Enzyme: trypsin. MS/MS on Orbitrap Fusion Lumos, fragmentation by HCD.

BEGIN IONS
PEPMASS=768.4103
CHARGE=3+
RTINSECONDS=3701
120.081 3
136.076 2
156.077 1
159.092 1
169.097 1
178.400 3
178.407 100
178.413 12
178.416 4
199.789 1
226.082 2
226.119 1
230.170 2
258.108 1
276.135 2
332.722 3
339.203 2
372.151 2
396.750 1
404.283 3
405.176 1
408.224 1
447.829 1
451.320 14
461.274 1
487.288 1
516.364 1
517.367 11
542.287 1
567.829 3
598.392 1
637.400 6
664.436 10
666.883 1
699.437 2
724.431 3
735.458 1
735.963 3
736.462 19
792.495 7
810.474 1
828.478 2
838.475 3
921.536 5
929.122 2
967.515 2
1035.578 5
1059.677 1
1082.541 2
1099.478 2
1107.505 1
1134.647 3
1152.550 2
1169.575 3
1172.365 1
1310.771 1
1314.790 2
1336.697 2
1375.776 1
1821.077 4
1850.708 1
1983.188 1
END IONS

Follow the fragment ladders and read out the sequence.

With a charge of 3+, the precursor at m/z 768.4103 amounts to 2302.209 Da as a neutral molecule.

y series, read from the C-terminus, beginning at water plus a proton (19.018):
y1 451.320: +432.302 = K(+304.21)
y2 637.400: +186.080 = W
y3 724.431: +87.031 = S
y4 838.475: +114.044 = N
y5 967.515: +129.040 = E
y6 1082.541: +115.026 = D
y7 1169.575: +87.034 = S
Final y -> MH+: 1133.64 = unidentified residues

The b series is read from the N-terminus and starts from a proton (1.007):
b1 404.283: +403.276 = V with the terminal +304.21
b2 517.367: +113.084 = L/I
b3 664.436: +147.069 = F
b4 792.495: +128.059 = Q
b5 921.536: +129.041 = E
b6 1035.578: +114.042 = N
b7 1134.647: +99.069 = V
b9 1336.697: +202.050 = possibly D + S (order not shown)

The peptide (tmtpro)-VIFQENVSDENSWK(tmtpro) is the match, with a theoretical mass of 2302.209 Da. These steps cannot tell L from I.

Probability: 99%
Labelled peaks:
| m/z | ion |
|---|---|
| 451.320 | y1 |
| 517.367 | b2 |
| 664.436 | b3 |
| 792.495 | b4 |
| 637.400 | y2 |
| 921.536 | b5 |
| 1035.578 | b6 |
| 1169.575 | y7 |
| 120.081 | Imm-F |
| 1134.647 | b7 |
| 724.431 | y3 |
| 838.475 | y4 |
| 404.283 | b1 |
| 1152.550 | y7-NH3 |
| 1082.541 | y6 |
| 967.515 | y5 |
| 372.151 | internal-QEN |
| 1336.697 | b9 |
| 159.092 | Imm-W |
| 405.176 | internal-FQE |